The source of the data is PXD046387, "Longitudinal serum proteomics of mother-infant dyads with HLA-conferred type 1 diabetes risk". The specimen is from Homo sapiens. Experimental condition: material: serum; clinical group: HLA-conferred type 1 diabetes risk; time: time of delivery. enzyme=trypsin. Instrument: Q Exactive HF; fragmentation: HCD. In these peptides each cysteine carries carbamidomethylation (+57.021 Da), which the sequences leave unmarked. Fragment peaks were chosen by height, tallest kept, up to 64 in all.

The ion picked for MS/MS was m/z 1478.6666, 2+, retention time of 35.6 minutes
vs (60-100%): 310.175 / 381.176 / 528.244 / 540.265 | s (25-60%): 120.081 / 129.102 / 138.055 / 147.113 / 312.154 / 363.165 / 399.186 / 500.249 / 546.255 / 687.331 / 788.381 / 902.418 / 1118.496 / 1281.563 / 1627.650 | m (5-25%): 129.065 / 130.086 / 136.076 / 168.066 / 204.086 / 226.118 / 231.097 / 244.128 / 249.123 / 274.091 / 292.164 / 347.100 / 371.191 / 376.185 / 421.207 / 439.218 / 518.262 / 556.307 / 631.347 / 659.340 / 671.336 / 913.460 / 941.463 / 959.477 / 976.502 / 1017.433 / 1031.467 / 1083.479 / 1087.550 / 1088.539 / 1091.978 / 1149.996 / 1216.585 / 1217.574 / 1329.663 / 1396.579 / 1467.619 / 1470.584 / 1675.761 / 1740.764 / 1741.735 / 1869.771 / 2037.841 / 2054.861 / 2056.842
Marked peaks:
| m/z | ion |
|---|---|
| 120.081 | imm(F) |
| 129.102 | y1-H2O |
| 130.086 | y1-NH3 |
| 136.076 | imm(Y) |
| 147.113 | y1 |
| 231.097 | int. TE |
| 244.128 | int. DK |
| 249.123 | int. TF |
| 292.164 | y2-H2O |
| 310.175 | y2 |
| 312.154 | b3 |
| 347.100 | int. CAD |
| 363.165 | int. NTF |
| 371.191 | a4 |
| 376.185 | int. FID |
| 381.176 | b4-H2O |
| 399.186 | b4 |
| 421.207 | y3-H2O |
| 439.218 | y3 |
| 518.262 | a5 |
| 528.244 | b5-H2O |
| 540.265 | y4 |
| 546.255 | b5 |
| 631.347 | a6 |
| 659.340 | b6 |
| 687.331 | y5 |
| 788.381 | y6 |
| 902.418 | y7 |
| 941.463 | b9-H2O |
| 959.477 | b9 |
| 1031.467 | y8 |
| 1083.479 | y18-NH3++ |
| 1087.550 | b10 |
| 1091.978 | y18++ |
| 1118.496 | y9 |
| 1216.585 | b11 |
| 1281.563 | y10 |
| 1329.663 | b12 |
| 1396.579 | y11 |
| 1467.619 | y12 |
| 1627.650 | y13 |
| 1675.761 | b15 |
| 1869.771 | y15 |
| 2037.841 | b18-NH3 |
Candidates, best first: {"(-18.01)-ELSSFIDKGQELCADYSENTFTEYK": "moderate, 75%", "another sequence or form": "very low, 25%"}
Precursor neutral mass: 2955.319 Da